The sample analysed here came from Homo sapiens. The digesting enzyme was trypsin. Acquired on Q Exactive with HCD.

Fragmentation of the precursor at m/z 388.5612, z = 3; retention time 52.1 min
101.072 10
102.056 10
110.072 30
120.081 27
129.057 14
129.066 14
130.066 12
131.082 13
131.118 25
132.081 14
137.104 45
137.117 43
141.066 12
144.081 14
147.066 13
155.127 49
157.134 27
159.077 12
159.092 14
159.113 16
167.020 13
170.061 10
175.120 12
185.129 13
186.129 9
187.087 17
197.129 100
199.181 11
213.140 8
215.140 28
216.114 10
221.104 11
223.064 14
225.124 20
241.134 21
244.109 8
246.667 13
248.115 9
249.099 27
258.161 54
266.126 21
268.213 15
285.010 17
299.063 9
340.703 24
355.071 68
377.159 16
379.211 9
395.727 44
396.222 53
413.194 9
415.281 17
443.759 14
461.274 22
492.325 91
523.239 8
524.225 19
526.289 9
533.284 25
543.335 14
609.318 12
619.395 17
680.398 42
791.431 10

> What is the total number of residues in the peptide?
The peptide is 9 residues long.

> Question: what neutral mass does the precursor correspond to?
1162.662 Da [(m/z − 1.00728) × 3].

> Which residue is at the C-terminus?
Lysine, symbol K.

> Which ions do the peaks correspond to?
155.127 = y1 +K[Label:13C(6)15N(2)] | 268.213 = y2 +L | 415.281 = y3 +F | 543.335 = y4 +Q | 680.398 = y5 +H | 340.703 = y5 2+ | 461.274 = y7 2+ +LQ | 137.117 = y1-H2O | 791.431 = y6-NH3 | 396.222 = y6-NH3 2+ | 225.124 = b2-H2O | 102.056 = a1 | 215.140 = a2 | 379.211 = int LQH | 413.194 = int HQF | 101.072 = imm(Q) | 110.072 = imm(H) | 120.081 = imm(F)

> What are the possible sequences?
ELLQHQFLK[Label:13C(6)15N(2)]
Probability: 0.99

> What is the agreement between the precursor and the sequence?
Compared with the calculated m/z (388.5603), the error amounts to +2.4 ppm.